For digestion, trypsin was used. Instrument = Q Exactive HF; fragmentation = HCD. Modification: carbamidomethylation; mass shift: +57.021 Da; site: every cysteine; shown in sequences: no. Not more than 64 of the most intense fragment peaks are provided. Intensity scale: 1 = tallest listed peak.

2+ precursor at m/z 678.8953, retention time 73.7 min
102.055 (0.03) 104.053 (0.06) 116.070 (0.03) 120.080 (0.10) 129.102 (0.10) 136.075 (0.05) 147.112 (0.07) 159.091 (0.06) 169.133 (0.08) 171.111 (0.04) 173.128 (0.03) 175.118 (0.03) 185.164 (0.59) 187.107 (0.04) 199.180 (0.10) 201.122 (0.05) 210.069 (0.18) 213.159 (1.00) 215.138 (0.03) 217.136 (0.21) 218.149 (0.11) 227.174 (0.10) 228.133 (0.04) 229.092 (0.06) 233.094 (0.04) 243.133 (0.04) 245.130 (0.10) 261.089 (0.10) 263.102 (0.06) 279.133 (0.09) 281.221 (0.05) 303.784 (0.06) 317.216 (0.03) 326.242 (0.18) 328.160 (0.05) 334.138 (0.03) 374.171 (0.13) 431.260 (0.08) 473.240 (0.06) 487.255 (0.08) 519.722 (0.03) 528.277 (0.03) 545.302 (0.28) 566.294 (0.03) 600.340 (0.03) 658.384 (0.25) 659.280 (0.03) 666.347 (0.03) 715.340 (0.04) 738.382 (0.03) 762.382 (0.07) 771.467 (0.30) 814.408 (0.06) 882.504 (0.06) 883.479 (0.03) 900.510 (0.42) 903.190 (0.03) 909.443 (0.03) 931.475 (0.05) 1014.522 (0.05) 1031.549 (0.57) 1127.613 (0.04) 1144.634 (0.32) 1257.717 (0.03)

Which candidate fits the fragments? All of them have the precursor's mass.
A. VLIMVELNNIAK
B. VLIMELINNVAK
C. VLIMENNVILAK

VLIMELINNVAK, candidate B. Matching the b and y ions to the spectrum gives 8 for A, 13 for B and 10 for C.

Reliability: confident, 99%
Matched peaks:
213.159,b2
185.164,a2
1031.549,y9
900.510,y8
1144.634,y10
771.467,y7
545.302,y5
658.384,y6
217.136,int(IM-CO)
326.242,b3
374.171,int(IME)
218.149,y2
245.130,int(IM)
227.174,int(LI)
199.180,int(LI-CO)
261.089,int(ME)
129.102,y1-H2O
487.255,int(LIME)
431.260,y4
147.112,y1
882.504,y8-H2O
229.092,int(NN)
104.053,immonium M
328.160,int(NNV)
201.122,y2-NH3
1014.522,y9-NH3
243.133,int(EL)
228.133,int(IN)
233.094,int(ME-CO)
171.111,int(VA)
1127.613,y10-NH3
215.138,int(EL-CO)
1257.717,y11
883.479,y8-NH3
317.216,y3
528.277,y5-NH3
102.055,immonium E